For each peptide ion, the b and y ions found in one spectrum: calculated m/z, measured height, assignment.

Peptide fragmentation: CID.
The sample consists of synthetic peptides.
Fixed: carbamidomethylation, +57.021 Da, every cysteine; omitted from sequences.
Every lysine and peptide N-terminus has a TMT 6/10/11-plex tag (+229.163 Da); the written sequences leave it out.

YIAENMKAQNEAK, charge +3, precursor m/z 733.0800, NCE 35
345.703:6 y4++
376.276:50 y1
393.234:43 b1
409.732:1 y5++
445.251:3 y6++
447.313:56 y2
506.318:36 b2
576.355:26 y3
577.355:40 b3
623.880:30 y7++
654.873:86 b7++
689.400:41 y8++
690.398:100 y4
706.397:49 b4
754.421:39 b9++
811.442:69 b10++
818.457:23 y5
820.440:19 b5
846.461:86 y11++
875.964:66 b11++
889.494:60 y6
903.003:10 y12++
911.482:44 b12++
951.481:14 b6
1246.752:4 y7
1308.739:31 b7
1379.776:1 b8
1507.834:1 b9

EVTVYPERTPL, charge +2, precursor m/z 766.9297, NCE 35
229.155:5 y2
330.202:5 y3
356.703:1 y6++
359.213:45 b1
458.281:33 b2
486.303:26 y4
487.769:9 y8++
538.293:1 y9++
559.329:45 b3
587.827:6 y10++
602.332:88 b8++
615.346:7 y5
652.856:58 b9++
658.397:82 b4
701.382:74 b10++
712.399:65 y6
821.461:100 b5
875.462:68 y7
918.513:5 b6
974.531:26 y8
1047.556:28 b7
1075.578:54 y9
1174.647:42 y10
1203.657:6 b8
1304.705:11 b9

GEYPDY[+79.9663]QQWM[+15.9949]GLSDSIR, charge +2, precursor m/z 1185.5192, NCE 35
375.235:31 y3
416.234:43 b2
490.262:7 y4
540.761:15 y9++
577.294:12 y5
579.298:63 b3
604.790:7 y10++
668.819:3 y11++
676.350:7 b4
690.378:6 y6
747.400:33 y7
790.334:10 y12++
791.377:100 b5
847.848:5 y13++
894.435:11 y8
896.374:7 y14++
977.906:10 y15++
1034.407:17 b6
1042.427:8 y16++
1080.514:17 y9
1162.466:45 b7
1208.573:12 y10
1290.524:21 b8
1336.631:7 y11
1476.603:24 b9
1579.661:47 y12
1623.639:13 b10
1680.660:5 b11
1694.688:9 y13
1791.741:38 y14
1793.744:16 b12
1880.776:2 b13
1954.804:19 y15
1995.803:40 b14

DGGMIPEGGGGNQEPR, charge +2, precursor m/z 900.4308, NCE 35
272.172:12 y2
345.197:29 b1
402.219:5 b2
459.240:9 b3
529.273:2 y4
590.281:57 b4
703.365:52 b5
728.336:10 y15++
757.359:4 y7
800.417:4 b6
814.380:3 y8
871.402:27 y9
929.460:14 b7
986.481:2 b8
1000.444:2 y10
1043.503:2 b9
1097.497:100 y11
1100.524:2 b10
1157.546:2 b11
1210.581:8 y12
1271.589:2 b12
1341.622:4 y13
1398.643:2 y14
1399.647:4 b13
1455.665:44 y15
1528.690:20 b14
1625.743:2 b15

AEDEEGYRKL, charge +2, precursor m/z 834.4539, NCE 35
301.207:8 b1
430.250:16 b2
433.276:9 y5++
489.360:15 y2
497.798:8 y6++
545.277:100 b3
562.319:52 y7++
590.278:6 b8++
619.833:25 y8++
645.461:6 y3
674.319:26 b4
684.354:3 y9++
768.907:28 b9++
803.362:54 b5
808.524:6 y4
860.383:5 b6
865.546:59 y5
994.588:27 y6
1023.447:6 b7
1123.631:90 y7
1179.548:14 b8
1238.658:20 y8
1367.700:11 y9

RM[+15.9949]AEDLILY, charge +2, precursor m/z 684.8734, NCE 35
295.165:17 y2
424.710:50 b5++
481.252:39 b6++
537.794:83 b7++
594.336:100 b8++
848.413:11 b5
961.497:11 b6
1074.582:22 b7

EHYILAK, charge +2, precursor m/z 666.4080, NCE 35
337.244:2 y4++
359.213:58 b1
376.276:68 y1
386.713:2 b4++
418.776:3 y5++
443.255:4 b5++
447.313:70 y2
478.774:5 b6++
487.305:22 y6++
496.272:56 b2
560.397:98 y3
659.335:40 b3
673.481:59 y4
772.419:64 b4
836.544:100 y5
885.503:51 b5
956.540:31 b6
973.603:74 y6

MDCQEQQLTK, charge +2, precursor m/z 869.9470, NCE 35
361.211:16 b1
376.276:36 y1
476.238:99 b2
477.323:55 y2
590.407:38 y3
636.268:16 b3
718.466:22 y4
764.327:30 b4
846.525:35 y5
893.369:43 b5
975.567:23 y6
1021.428:33 b6
1103.626:12 y7
1149.487:43 b7
1262.571:41 b8
1263.656:100 y8
1363.618:24 b9
1378.683:28 y9

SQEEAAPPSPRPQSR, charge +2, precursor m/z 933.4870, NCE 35
317.202:6 b1
445.261:3 b2
487.262:31 y4
546.799:4 y10++
574.303:24 b3
582.318:4 y11++
643.363:6 y5
690.359:22 b11++
703.346:47 b4
711.360:1 y13++
738.886:3 b12++
740.416:10 y6
774.383:64 b5
775.390:11 y14++
802.915:8 b13++
827.448:18 y7
845.420:100 b6
846.431:48 b14++
942.473:3 b7
1021.554:31 y9
1092.591:4 y10
1126.558:7 b9
1163.628:13 y11
1292.671:15 y12
1379.712:7 b11
1421.713:2 y13
1604.823:2 b13
1691.855:4 b14

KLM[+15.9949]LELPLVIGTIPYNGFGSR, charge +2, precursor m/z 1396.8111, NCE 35
587.428:14 b1
897.421:100 y8
1089.674:29 b5
1168.575:43 y11
1202.758:43 b6
1281.659:29 y12
1511.964:29 b9
1590.864:86 y15
1625.048:29 b10
1703.948:57 y16
1832.990:29 y17
1896.201:29 b13

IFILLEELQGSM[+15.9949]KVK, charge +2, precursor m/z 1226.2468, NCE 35
343.254:2 b1
376.276:29 y1
475.344:15 y2
490.323:30 b2
603.407:42 b3
682.920:3 y8++
716.491:58 b4
747.442:5 y9++
829.575:54 b5
832.602:23 y3
868.505:6 y11++
925.047:6 y12++
958.617:71 b6
979.637:11 y4
981.589:4 y13++
989.078:18 b13++
1038.613:26 b14++
1055.123:17 y14++
1066.669:19 y5
1087.660:100 b7
1123.691:68 y6
1200.744:78 b8
1251.750:25 y7
1328.803:73 b9
1364.834:38 y8
1385.824:25 b10
1472.856:16 b11
1493.876:35 y9
1619.892:2 b12
1622.919:38 y10
1736.003:26 y11
1849.087:19 y12
1962.171:7 y13
1977.150:17 b13

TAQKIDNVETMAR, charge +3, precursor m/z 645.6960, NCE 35
331.218:3 b1
402.255:3 b2
444.289:14 b4++
478.244:14 y4
500.831:9 b5++
530.314:3 b3
558.345:97 b6++
607.287:7 y5
615.366:23 b7++
664.901:11 b8++
703.387:5 y10++
706.355:3 y6
729.422:36 b9++
767.416:3 y11++
779.946:21 b10++
802.935:22 y12++
820.398:37 y7
845.466:9 b11++
880.984:100 b12++
887.571:1 b4
935.425:7 y8
1048.509:3 y9
1115.682:3 b6